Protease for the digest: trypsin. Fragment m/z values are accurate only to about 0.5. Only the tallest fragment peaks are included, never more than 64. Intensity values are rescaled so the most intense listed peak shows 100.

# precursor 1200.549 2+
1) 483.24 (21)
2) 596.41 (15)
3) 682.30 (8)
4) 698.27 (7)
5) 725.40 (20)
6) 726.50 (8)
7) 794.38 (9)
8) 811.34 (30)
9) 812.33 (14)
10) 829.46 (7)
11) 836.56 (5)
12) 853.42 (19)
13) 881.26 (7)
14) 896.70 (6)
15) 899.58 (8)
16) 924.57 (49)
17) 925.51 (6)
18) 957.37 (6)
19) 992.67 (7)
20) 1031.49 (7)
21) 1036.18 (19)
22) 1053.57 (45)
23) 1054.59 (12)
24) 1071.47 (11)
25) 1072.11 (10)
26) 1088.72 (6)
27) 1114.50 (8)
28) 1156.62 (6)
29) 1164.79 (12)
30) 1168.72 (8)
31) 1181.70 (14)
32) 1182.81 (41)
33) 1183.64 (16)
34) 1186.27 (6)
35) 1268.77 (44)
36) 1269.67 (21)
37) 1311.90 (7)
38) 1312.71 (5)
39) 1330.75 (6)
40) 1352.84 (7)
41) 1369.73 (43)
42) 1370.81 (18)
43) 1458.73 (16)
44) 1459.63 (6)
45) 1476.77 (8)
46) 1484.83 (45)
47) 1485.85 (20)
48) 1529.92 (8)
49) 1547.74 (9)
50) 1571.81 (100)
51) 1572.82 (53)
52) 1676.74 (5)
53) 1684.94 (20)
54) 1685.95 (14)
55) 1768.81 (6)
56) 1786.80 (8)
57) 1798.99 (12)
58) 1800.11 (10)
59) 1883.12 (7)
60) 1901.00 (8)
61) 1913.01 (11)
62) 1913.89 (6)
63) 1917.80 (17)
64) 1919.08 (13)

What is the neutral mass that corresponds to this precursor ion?
2399.083 Da, obtained as 2 × (m/z − 1.00728).

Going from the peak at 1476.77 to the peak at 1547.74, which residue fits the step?
Gap: 70.97 | Match: alanine (A) | Residue mass: 71.04

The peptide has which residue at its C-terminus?
That is lysine (K).

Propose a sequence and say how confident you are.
{"EEASANNLSDTSQEAQEIQEAK[Label:13C(6)15N(2)]": "very high, 99%"}

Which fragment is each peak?
483.24 y4
596.41 y5
698.27 b7-H2O
725.40 y6
726.50 y6 iso1
811.34 b8-H2O
829.46 b8
836.56 y7-NH3
853.42 y7
899.58 b9-NH3
924.57 y8
925.51 y8 iso1
992.67 y18++
1031.49 b10
1036.18 y19++
1053.57 y9
1054.59 y9 iso1
1071.47 y20++
1114.50 b11-H2O
1181.70 y10
1268.77 y11
1269.67 y11 iso1
1330.75 b13-NH3
1352.84 y12-NH3
1369.73 y12
1370.81 y12 iso1
1458.73 b14-H2O
1476.77 b14
1484.83 y13
1485.85 y13 iso1
1547.74 b15
1571.81 y14
1572.82 y14 iso1
1684.94 y15
1685.95 y15 iso1
1786.80 b17-H2O
1798.99 y16
1800.11 y16 iso1
1901.00 b18-NH3
1913.01 y17
1913.89 y17 iso1
1917.80 b18

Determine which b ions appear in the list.
b8, b10, b14, b15 and b18.